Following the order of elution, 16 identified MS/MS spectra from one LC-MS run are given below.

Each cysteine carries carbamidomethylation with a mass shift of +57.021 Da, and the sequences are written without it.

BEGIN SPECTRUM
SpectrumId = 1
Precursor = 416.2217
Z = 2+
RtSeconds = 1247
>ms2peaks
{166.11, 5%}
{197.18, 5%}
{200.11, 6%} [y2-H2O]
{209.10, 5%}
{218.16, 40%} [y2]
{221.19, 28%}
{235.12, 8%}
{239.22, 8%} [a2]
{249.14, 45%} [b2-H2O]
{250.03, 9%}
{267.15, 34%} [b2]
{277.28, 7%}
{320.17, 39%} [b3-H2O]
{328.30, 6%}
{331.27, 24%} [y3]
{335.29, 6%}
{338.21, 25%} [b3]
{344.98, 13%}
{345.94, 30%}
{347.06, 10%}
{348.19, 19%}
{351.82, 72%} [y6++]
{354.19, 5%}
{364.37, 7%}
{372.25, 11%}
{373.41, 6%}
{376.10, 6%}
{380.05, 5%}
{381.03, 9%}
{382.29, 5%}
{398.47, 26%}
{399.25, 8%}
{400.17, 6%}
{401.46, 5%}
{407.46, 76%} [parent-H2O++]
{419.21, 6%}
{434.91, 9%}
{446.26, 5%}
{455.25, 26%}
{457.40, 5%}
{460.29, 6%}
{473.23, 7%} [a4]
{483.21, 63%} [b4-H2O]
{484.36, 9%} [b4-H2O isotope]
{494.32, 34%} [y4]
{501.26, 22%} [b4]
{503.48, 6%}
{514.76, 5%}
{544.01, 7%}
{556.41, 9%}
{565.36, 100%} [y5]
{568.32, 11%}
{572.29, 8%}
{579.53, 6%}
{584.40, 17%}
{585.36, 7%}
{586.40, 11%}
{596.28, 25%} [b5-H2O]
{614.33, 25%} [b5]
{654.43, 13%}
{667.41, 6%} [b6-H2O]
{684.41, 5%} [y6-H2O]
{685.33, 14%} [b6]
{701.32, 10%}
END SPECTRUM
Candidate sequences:
1. EHAYLAK (99%)
Backbone bonds with an ion: 6 of 6 | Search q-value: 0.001 | Precursor neutral mass: 830.429 Da

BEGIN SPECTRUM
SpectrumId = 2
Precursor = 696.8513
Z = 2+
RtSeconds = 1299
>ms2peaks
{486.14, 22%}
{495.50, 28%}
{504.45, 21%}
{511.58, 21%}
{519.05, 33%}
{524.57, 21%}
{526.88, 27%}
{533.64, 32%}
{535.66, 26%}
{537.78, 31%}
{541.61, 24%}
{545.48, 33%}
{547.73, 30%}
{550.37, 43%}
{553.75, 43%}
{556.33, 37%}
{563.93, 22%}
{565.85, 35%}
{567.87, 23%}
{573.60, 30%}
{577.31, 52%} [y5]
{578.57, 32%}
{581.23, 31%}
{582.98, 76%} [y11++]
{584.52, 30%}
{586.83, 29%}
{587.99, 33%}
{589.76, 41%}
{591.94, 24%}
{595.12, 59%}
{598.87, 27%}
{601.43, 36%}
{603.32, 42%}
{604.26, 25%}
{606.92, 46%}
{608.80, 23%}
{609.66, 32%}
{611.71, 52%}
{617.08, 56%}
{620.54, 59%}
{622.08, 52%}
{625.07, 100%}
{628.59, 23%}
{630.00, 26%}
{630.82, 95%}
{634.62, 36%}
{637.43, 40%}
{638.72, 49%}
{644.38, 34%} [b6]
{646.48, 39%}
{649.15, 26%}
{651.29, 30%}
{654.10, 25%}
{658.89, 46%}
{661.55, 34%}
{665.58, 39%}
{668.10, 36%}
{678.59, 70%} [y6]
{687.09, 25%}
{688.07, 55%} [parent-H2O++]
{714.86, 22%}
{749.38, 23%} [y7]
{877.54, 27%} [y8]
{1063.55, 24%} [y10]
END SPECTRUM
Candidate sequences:
1. DITGEKATTEATR (99%)
Backbone bonds with an ion: 6 of 12 | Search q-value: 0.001 | Precursor neutral mass: 1391.688 Da

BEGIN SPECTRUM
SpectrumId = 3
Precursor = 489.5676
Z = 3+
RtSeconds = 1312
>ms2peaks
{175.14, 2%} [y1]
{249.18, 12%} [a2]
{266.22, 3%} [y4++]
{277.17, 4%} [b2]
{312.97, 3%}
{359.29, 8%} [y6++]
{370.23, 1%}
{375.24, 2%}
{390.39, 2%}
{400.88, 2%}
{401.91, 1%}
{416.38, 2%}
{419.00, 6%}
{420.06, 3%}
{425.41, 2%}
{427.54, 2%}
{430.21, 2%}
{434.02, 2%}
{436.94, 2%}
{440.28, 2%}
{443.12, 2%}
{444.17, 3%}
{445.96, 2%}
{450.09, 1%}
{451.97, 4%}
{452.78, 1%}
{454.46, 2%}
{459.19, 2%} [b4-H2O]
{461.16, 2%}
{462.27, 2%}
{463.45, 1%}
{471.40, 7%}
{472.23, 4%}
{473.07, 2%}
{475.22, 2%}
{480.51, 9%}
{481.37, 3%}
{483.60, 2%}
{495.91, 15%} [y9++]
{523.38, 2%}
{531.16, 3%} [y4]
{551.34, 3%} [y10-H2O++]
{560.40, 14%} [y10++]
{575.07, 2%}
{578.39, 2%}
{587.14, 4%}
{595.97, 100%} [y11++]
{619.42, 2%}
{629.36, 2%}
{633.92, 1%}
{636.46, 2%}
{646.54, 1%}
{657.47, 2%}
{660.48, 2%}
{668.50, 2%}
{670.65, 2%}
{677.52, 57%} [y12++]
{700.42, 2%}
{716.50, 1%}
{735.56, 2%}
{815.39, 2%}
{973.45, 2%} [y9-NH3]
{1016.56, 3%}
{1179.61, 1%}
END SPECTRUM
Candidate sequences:
1. IYAESADADRAER (99%)
Backbone bonds with an ion: 7 of 12 | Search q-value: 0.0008 | Precursor neutral mass: 1465.681 Da

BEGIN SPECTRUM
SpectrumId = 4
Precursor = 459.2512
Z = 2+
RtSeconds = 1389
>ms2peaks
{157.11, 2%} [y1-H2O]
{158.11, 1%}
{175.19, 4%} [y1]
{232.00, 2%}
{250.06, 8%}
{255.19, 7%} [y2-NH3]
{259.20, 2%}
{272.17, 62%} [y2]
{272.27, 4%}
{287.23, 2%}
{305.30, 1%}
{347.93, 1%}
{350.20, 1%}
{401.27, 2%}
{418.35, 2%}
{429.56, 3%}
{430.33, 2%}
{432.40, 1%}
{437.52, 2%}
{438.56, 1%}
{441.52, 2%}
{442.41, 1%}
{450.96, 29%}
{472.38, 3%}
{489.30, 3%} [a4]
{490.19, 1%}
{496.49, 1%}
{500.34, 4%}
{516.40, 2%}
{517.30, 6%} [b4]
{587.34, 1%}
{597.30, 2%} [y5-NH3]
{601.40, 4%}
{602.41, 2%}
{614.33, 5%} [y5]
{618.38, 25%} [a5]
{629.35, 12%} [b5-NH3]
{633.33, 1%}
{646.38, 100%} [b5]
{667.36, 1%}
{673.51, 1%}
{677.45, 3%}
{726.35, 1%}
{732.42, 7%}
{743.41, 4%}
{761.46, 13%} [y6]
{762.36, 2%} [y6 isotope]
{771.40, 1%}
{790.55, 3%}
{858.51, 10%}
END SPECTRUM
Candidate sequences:
1. RFNVEPR (99%)
Backbone bonds with an ion: 5 of 6 | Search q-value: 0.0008 | Precursor neutral mass: 916.488 Da

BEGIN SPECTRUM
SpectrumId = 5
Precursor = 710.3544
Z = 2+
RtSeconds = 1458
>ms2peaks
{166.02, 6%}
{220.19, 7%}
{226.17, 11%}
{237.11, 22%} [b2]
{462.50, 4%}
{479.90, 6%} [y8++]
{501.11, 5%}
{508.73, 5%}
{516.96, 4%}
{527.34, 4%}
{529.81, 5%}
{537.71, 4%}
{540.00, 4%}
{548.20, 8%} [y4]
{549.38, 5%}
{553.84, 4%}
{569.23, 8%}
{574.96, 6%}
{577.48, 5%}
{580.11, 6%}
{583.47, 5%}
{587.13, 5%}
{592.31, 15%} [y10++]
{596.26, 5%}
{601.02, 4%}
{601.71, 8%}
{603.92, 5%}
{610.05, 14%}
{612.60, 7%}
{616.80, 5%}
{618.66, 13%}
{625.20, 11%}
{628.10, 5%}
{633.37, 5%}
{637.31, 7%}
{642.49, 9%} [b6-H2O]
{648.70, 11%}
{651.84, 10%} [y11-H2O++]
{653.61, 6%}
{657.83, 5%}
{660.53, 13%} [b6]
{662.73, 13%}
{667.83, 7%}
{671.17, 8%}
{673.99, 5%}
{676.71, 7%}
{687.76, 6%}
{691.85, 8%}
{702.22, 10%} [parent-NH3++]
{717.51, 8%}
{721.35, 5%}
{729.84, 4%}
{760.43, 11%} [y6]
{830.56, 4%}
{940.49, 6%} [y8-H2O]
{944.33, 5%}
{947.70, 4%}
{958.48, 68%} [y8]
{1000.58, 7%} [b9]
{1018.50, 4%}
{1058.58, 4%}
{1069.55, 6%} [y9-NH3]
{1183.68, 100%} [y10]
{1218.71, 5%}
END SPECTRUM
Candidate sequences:
1. VHPQPTPDQWSK (99%)
Backbone bonds with an ion: 5 of 11 | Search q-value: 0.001 | Precursor neutral mass: 1418.694 Da

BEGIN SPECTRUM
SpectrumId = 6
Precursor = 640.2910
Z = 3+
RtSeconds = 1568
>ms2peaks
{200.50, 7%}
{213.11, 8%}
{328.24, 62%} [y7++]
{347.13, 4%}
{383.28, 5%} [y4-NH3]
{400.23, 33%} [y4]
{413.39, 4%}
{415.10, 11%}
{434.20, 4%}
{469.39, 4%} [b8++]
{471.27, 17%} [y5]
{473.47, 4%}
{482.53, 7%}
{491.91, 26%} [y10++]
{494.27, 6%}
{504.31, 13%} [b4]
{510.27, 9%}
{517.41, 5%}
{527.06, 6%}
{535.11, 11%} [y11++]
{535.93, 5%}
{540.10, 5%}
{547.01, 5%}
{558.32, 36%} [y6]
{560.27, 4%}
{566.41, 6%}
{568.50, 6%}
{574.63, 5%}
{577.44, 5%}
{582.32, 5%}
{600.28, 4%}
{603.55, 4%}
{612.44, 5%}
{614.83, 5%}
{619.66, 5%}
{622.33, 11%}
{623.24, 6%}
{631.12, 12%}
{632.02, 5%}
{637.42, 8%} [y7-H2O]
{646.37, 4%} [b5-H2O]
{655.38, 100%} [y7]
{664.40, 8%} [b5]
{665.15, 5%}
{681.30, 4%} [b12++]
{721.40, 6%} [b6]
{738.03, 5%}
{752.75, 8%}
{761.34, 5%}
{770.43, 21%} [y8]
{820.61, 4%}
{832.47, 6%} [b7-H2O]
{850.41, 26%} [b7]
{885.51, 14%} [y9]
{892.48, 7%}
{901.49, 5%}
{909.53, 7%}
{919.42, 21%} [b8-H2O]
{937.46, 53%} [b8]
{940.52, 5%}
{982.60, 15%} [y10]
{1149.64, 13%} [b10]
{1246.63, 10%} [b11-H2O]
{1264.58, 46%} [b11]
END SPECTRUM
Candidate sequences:
1. KFEVCGESPDDPSAPGAR (99%)
Backbone bonds with an ion: 11 of 17 | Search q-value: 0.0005 | Precursor neutral mass: 1917.851 Da

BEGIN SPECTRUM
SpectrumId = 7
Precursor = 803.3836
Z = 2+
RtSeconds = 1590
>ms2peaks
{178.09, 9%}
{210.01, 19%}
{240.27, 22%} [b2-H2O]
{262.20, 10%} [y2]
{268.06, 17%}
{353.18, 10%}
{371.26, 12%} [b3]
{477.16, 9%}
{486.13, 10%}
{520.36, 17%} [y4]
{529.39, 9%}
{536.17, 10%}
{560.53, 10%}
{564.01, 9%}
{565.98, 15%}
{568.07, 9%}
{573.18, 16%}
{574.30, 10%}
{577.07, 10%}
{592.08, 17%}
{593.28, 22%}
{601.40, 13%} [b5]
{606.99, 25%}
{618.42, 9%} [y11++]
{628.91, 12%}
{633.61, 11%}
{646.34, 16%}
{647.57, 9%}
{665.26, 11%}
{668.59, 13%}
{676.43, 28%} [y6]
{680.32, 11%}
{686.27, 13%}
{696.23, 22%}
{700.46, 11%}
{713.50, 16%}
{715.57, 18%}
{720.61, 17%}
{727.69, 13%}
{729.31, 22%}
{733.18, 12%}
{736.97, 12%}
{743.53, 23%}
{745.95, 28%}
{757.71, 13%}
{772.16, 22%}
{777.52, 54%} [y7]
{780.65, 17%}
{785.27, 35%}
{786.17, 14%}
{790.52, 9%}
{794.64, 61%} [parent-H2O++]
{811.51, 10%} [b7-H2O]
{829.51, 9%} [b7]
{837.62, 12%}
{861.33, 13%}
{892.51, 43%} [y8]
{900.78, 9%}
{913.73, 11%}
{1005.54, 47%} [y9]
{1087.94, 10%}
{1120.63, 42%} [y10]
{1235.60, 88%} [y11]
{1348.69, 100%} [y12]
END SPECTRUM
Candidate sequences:
1. EKLDDLDTGVEESR (99%)
Backbone bonds with an ion: 9 of 13 | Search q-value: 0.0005 | Precursor neutral mass: 1604.753 Da

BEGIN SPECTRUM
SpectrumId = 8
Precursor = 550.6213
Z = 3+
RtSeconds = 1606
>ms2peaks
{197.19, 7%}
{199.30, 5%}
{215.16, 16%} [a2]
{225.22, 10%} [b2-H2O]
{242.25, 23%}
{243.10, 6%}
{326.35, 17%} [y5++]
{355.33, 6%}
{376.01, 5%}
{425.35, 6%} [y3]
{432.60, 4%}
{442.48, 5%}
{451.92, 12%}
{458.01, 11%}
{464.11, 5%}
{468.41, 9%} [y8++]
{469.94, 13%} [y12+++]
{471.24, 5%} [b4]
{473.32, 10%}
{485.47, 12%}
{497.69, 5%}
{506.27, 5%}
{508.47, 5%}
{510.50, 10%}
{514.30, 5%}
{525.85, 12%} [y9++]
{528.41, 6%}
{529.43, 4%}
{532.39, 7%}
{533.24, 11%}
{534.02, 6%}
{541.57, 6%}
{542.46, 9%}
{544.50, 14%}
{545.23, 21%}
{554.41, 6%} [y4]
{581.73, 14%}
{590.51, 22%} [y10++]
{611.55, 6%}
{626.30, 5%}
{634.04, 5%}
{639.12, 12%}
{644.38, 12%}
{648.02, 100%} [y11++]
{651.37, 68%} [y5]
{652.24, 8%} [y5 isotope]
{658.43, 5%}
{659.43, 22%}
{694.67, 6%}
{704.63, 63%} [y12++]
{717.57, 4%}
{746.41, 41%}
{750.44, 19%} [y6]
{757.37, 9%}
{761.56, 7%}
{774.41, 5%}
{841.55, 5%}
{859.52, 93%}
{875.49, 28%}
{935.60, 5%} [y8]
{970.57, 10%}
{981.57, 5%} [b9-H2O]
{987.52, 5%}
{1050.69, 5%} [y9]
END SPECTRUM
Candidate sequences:
1. ELIDEDGKVPEHLR (99%)
Backbone bonds with an ion: 9 of 13 | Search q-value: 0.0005 | Precursor neutral mass: 1648.842 Da

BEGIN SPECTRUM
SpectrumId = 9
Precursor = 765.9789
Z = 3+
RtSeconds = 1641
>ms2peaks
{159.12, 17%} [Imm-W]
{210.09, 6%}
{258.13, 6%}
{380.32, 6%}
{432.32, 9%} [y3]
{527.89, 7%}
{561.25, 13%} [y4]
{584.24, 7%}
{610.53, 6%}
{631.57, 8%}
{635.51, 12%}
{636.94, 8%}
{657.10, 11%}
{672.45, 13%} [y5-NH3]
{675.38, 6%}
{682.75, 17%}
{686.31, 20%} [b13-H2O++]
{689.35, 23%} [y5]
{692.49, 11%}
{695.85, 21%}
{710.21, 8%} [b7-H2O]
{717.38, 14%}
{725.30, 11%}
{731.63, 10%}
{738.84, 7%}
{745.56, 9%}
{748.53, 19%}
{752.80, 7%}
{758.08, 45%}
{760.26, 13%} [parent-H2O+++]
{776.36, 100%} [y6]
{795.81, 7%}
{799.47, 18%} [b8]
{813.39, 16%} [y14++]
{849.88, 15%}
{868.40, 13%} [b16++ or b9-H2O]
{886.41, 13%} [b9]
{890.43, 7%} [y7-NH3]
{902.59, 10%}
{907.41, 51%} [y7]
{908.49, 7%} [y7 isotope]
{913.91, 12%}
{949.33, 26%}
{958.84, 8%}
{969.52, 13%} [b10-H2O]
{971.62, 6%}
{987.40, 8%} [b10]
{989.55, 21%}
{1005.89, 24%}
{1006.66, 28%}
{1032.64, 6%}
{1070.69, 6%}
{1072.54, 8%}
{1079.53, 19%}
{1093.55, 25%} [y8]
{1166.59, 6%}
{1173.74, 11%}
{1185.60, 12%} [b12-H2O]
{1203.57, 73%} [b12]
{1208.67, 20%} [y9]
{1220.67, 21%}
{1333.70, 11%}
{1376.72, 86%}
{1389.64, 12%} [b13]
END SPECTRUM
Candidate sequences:
1. MGETHDGASTTDWMSQEQER (99%)
Backbone bonds with an ion: 11 of 19 | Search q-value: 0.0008 | Precursor neutral mass: 2294.915 Da

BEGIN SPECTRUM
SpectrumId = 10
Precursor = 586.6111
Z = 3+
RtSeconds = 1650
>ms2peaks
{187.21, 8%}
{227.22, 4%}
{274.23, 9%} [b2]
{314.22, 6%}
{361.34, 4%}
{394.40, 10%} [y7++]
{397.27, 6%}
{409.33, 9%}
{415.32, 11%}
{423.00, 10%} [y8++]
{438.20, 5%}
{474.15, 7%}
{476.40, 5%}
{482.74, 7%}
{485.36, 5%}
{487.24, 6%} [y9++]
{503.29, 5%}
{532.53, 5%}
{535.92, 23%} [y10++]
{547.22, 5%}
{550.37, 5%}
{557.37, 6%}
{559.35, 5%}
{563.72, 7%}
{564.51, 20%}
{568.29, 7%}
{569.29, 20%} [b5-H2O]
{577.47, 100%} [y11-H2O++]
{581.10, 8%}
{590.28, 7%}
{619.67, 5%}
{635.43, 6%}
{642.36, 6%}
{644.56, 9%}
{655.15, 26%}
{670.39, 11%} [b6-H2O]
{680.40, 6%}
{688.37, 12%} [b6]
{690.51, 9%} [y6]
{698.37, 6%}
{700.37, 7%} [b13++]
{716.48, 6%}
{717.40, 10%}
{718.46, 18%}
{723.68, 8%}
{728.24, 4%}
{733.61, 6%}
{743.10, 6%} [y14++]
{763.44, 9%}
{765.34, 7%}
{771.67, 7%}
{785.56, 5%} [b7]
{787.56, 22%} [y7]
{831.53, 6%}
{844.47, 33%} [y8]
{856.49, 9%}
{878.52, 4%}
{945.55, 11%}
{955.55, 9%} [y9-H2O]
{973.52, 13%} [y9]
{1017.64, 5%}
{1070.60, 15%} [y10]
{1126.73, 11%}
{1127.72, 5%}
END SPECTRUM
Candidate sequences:
1. ICPSETPEGPNCGLVK (90%)
Backbone bonds with an ion: 7 of 15 | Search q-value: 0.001 | Precursor neutral mass: 1756.811 Da

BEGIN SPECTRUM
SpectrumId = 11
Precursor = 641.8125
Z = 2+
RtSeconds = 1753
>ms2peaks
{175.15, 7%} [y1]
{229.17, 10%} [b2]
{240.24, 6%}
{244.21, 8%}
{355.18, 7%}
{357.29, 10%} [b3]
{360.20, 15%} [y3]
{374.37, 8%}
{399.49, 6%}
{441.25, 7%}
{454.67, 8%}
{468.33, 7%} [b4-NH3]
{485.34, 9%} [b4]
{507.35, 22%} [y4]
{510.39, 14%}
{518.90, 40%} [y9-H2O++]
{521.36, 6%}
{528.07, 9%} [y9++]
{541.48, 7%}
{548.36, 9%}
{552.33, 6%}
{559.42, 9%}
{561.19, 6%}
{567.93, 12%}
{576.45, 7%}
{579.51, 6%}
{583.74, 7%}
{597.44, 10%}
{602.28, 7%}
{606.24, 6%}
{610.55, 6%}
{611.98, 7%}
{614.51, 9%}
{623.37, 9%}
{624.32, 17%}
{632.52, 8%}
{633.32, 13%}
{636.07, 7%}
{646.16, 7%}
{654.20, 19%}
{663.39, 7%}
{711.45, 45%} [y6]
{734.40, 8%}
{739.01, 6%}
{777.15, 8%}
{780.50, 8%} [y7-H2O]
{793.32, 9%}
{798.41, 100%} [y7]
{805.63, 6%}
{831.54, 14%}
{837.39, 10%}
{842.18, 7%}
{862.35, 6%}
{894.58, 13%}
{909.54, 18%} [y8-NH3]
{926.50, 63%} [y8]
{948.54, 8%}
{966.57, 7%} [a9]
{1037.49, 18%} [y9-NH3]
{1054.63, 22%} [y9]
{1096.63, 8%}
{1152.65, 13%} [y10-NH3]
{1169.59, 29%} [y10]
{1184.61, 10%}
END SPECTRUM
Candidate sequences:
1. IDQQSGFFANR (99%)
Backbone bonds with an ion: 8 of 10 | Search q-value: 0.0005 | Precursor neutral mass: 1281.610 Da

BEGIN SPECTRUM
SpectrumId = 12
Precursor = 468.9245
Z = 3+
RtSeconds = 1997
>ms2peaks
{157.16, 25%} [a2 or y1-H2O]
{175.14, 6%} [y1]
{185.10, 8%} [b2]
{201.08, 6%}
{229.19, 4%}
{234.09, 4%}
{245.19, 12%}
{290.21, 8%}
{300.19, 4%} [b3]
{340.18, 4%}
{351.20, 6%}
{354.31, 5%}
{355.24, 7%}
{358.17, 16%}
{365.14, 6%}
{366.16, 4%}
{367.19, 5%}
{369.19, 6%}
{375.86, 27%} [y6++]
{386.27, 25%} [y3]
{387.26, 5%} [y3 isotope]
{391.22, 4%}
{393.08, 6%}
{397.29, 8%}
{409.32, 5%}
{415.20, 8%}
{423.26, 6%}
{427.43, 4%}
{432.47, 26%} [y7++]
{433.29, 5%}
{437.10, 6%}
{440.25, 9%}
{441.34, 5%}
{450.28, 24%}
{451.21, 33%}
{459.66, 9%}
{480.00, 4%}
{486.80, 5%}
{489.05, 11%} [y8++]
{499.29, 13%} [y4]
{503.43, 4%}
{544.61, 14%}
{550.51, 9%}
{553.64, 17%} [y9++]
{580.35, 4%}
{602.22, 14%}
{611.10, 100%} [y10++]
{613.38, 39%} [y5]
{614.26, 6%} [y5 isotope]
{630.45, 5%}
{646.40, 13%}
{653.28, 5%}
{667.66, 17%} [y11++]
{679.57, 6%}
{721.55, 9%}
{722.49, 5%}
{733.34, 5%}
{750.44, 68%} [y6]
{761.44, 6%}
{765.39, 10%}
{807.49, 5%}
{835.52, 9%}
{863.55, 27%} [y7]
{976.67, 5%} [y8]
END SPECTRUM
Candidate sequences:
1. ALDELLHNLPNR (99%)
Backbone bonds with an ion: 10 of 11 | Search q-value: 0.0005 | Precursor neutral mass: 1403.752 Da

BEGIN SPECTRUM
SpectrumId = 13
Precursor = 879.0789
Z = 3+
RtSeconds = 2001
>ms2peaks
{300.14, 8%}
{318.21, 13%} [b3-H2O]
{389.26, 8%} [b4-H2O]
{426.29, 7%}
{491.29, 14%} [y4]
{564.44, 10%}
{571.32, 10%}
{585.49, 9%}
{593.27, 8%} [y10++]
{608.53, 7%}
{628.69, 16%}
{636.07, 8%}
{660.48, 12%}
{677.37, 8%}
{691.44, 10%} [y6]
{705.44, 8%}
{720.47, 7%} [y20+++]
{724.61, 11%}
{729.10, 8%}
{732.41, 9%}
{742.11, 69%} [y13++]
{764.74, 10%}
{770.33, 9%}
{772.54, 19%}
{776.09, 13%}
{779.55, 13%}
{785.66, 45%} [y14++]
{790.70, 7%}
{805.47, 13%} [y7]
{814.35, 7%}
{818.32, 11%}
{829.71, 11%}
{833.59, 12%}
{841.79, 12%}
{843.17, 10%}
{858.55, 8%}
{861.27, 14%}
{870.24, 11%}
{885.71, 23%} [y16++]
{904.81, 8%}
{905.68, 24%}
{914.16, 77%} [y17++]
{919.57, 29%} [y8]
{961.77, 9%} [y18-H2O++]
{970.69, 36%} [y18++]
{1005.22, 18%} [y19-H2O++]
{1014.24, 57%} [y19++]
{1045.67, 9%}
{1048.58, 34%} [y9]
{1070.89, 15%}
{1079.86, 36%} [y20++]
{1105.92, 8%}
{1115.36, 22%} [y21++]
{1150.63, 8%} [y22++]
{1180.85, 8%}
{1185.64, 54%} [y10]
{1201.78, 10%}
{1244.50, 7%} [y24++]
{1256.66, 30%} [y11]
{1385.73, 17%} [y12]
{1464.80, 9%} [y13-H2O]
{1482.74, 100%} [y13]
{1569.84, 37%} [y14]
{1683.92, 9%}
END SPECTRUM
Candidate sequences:
1. FSTAAMSLGSLSPEAHENNSIAMNR (98%)
Backbone bonds with an ion: 18 of 24 | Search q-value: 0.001 | Precursor neutral mass: 2634.215 Da

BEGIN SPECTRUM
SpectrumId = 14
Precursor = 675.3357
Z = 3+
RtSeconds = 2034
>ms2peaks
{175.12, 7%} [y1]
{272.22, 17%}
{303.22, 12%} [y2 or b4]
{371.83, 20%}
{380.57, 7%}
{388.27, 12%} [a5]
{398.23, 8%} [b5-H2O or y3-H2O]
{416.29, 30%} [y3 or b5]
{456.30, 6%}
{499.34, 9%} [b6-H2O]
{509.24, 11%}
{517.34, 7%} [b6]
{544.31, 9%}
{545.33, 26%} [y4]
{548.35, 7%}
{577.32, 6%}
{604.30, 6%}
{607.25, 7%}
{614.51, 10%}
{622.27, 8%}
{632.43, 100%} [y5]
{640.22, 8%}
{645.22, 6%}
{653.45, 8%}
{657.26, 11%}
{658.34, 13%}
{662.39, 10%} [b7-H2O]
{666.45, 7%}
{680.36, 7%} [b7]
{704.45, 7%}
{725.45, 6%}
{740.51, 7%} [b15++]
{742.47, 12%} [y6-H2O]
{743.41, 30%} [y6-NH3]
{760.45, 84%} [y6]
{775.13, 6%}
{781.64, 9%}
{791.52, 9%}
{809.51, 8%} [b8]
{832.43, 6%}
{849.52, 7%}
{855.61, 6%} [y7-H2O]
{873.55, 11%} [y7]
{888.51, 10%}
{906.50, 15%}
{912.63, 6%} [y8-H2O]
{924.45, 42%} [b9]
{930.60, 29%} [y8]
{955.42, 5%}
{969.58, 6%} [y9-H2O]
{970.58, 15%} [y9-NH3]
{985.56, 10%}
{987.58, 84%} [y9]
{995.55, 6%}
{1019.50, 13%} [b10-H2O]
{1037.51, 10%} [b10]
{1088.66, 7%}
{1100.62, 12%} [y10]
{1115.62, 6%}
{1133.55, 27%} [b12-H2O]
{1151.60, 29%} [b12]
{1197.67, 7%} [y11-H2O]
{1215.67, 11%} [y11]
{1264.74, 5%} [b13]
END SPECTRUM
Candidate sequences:
1. TGSGITYEDIGGLQSEIQR (99%)
Backbone bonds with an ion: 11 of 18 | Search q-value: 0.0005 | Precursor neutral mass: 2022.985 Da

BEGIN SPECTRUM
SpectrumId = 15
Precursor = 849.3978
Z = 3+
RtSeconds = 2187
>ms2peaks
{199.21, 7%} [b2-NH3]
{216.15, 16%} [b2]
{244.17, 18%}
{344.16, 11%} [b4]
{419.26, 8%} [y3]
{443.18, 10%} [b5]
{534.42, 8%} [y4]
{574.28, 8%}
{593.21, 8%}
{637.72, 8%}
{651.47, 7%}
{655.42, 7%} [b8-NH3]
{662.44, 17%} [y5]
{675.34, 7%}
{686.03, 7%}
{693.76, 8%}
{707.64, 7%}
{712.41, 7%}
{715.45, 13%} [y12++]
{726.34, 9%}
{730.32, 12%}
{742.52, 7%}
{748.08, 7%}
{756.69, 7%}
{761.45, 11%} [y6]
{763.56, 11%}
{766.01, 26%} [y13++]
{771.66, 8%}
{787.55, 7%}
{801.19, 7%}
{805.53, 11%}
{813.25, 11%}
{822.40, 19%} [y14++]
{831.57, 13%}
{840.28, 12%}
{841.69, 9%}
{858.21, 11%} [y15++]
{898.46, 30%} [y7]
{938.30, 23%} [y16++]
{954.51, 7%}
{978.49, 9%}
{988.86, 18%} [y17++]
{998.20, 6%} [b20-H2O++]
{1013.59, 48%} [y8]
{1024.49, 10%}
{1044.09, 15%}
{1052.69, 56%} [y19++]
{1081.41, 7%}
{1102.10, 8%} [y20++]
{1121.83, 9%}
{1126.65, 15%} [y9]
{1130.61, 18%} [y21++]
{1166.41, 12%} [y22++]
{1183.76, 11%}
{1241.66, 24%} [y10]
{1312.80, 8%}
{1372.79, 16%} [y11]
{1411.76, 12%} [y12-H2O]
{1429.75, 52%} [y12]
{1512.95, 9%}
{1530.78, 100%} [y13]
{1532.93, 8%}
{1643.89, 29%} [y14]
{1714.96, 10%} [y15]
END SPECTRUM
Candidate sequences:
1. NTAGVGATCAITGMDLDHVQDLMR (99%)
Backbone bonds with an ion: 19 of 23 | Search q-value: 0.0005 | Precursor neutral mass: 2545.172 Da

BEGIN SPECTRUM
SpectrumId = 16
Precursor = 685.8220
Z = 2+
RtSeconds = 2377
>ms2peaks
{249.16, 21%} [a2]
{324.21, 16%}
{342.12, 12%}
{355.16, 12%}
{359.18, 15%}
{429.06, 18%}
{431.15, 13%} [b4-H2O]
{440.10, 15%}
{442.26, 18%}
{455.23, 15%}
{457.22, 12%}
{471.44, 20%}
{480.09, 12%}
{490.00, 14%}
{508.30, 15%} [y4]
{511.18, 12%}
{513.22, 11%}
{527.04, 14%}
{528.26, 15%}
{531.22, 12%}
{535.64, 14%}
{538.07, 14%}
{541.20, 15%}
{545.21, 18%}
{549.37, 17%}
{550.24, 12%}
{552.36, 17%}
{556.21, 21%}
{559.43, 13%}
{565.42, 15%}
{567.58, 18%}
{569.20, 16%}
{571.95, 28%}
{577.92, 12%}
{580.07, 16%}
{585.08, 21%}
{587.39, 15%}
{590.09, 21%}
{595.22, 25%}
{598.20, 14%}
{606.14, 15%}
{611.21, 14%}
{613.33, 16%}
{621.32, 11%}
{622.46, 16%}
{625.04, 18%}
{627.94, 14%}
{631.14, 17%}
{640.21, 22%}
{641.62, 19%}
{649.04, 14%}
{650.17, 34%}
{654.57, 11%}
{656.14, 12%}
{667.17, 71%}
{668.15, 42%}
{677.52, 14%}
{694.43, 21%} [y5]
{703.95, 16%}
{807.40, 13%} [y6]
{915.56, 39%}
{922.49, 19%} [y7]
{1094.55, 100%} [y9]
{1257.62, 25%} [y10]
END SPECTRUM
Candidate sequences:
1. LYGDDLWDAFR (99%)
Backbone bonds with an ion: 6 of 10 | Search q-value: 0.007 | Precursor neutral mass: 1369.629 Da

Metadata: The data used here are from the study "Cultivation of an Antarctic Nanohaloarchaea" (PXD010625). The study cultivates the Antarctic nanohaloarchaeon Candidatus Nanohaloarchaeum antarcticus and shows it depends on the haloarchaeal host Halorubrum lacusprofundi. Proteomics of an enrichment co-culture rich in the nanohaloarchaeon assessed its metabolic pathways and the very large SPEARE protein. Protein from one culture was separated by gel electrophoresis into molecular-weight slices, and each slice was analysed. Digestion enzyme: trypsin. Acquisition instrument: Orbitrap Fusion Lumos. Fragment tolerance: 0.5 m/z.